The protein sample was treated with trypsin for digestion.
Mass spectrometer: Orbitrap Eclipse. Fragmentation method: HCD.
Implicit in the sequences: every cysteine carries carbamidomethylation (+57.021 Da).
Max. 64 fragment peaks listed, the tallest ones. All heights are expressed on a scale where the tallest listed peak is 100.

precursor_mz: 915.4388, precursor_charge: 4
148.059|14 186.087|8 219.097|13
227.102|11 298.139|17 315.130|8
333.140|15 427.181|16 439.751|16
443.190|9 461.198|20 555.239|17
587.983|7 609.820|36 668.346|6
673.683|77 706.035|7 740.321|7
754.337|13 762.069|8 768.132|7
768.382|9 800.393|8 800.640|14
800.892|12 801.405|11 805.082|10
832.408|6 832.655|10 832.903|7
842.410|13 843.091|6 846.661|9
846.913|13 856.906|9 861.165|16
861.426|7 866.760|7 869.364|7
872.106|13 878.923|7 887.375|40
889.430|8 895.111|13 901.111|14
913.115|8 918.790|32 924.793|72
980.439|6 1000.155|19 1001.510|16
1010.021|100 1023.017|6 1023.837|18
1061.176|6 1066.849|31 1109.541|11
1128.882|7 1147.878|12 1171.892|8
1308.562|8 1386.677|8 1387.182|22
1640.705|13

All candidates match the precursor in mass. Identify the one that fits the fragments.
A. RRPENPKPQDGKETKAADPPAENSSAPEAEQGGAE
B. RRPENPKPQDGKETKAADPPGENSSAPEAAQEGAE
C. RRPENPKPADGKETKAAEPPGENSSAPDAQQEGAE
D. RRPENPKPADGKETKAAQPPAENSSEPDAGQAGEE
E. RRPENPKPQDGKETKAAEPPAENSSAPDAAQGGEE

Select A (RRPENPKPQDGKETKAADPPAENSSAPEAEQGGAE). Ion types: b and y; matched: 23 for A, 10 for B, 5 for C, 5 for D and 6 for E.

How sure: confident
Interpreted peaks: 148.06 is y1, 186.09 is int. QG, 219.10 is y2, 227.10 is int. PE, 298.14 is int. PAE, 315.13 is y4-H2O, 333.14 is y4, 427.18 is int. PEAE, 439.75 is b7^2, 443.19 is y5-H2O, 461.20 is y5, 555.24 is int. PEAEQ, 587.98 is b15^3, 609.82 is b10^2, 673.68 is b18^3, 706.04 is b19^3, 762.07 is b21^3, 805.08 is b22^3, 843.09 is b23^3, 869.36 is y9-H2O, 872.11 is b24^3, 887.38 is y9, 901.11 is b25^3, 924.79 is b26^3, 1000.16 is b28^3, 1001.51 is b18-NH3^2, 1010.02 is b18^2, 1023.84 is b29^3, 1066.85 is b30^3, 1109.54 is b31^3, 1386.68 is b26^2, 1387.18 is b26^2 isotope, 1640.71 is y17